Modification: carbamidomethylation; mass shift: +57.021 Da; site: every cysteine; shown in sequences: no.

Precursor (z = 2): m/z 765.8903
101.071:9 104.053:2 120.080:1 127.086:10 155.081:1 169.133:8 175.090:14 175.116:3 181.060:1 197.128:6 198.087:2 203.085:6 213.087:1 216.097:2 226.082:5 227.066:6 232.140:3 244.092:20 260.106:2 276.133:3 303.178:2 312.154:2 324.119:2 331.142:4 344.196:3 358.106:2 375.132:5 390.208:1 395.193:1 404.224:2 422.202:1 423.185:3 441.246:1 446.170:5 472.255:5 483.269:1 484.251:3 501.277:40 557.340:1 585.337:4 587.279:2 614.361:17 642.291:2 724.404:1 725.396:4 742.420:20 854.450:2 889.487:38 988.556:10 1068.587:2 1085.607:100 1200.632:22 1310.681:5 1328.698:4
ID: AMQDPVFQLPTAGR
Certainty: 99%
Chemical formula: C67H107N19O20S | Calculated mass: 1529.7660 Da | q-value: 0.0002
Annotated peaks:
101.071,Q immonium
104.053,M immonium
120.080,F immonium
169.133,internal PV-CO
175.090,a2
175.116,y1
197.128,internal PV
203.085,b2
213.087,internal DP
216.097,internal QD-CO
232.140,y2
244.092,internal QD
260.106,internal MQ
276.133,internal FQ
303.178,y3
312.154,internal DPV
331.142,b3
344.196,internal PVF
375.132,internal MQD
404.224,y4
446.170,b4
472.255,internal PVFQ
483.269,y5-H2O
484.251,y5-NH3
501.277,y5
585.337,internal PVFQL
614.361,y6
642.291,b6
724.404,y7-H2O
725.396,y7-NH3
742.420,y7
889.487,y8
988.556,y9
1068.587,y10-NH3
1085.607,y10
1200.632,y11
1310.681,y12-H2O
1328.698,y12

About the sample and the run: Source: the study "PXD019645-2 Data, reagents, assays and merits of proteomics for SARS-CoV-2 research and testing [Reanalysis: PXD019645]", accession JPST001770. Digested with trypsin. For these measurements the instrument was Orbitrap Fusion Lumos.